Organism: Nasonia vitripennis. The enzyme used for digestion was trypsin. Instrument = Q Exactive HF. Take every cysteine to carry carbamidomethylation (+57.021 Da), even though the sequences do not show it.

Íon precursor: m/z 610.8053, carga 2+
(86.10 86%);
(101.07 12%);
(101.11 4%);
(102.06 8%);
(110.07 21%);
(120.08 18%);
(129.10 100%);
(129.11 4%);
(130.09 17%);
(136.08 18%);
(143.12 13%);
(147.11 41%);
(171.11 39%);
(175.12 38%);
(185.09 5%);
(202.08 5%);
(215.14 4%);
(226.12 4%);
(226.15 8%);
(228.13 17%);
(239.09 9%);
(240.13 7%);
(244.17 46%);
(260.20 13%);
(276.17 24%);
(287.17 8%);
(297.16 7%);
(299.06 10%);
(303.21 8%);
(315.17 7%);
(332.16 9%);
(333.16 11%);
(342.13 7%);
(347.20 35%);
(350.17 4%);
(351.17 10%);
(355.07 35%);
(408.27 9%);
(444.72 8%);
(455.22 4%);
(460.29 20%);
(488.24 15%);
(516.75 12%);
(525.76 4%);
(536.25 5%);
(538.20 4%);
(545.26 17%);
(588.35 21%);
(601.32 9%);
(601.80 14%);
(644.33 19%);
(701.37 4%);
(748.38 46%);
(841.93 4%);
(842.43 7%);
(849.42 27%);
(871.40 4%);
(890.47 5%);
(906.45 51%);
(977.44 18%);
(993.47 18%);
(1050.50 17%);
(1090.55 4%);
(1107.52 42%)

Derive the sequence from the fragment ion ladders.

A neutral mass of 1219.596 Da follows from the precursor at m/z 610.8053 with charge 2+.

In the y series, reading runs from the C-terminus and begins at water plus a proton (19.018):
y1 175.12: +156.10 = R
y2 276.17: +101.05 = T
y3 347.20: +71.03 = A
y4 460.29: +113.09 = L/I
y5 588.35: +128.06 = Q
y6 748.38: +160.03 = C(+57.02)
y7 849.42: +101.04 = T
y8 906.45: +57.03 = G
y10 1050.50: +144.05 = possibly G + S (order not shown)
y11 1107.52: +57.02 = G
Final y -> MH+: 113.08 = L/I

b series | from N-terminus | start H+ (1.007):
b2 171.11: +170.10 = possibly A + V, or G + L/I (order not shown)
b3 228.13: +57.02 = G
b4 315.17: +87.04 = S

The spectrum matches LGGSGTCQLATR, whose calculated mass is 1219.598 Da. The steps do not tell L from I, so the letters chosen there are not shown by the ladders.

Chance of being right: 0.99
What each peak is: 86.10 [imm(L/I)], 101.07 [imm(Q)], 129.11 [imm(R)], 143.12 [a2], 171.11 [b2], 175.12 [y1], 202.08 [internal-GGS], 228.13 [b3], 276.17 [y2], 287.17 [a4], 297.16 [b4-18], 315.17 [b4], 347.20 [y3], 444.72 [y8-18^2], 455.22 [b6-18], 460.29 [y4], 488.24 [y9-18^2], 516.75 [y10-18^2], 525.76 [y10^2], 545.26 [y11-18^2], 588.35 [y5], 601.80 [prec-18^2], 748.38 [y6], 849.42 [y7], 906.45 [y8], 1050.50 [y10], 1107.52 [y11]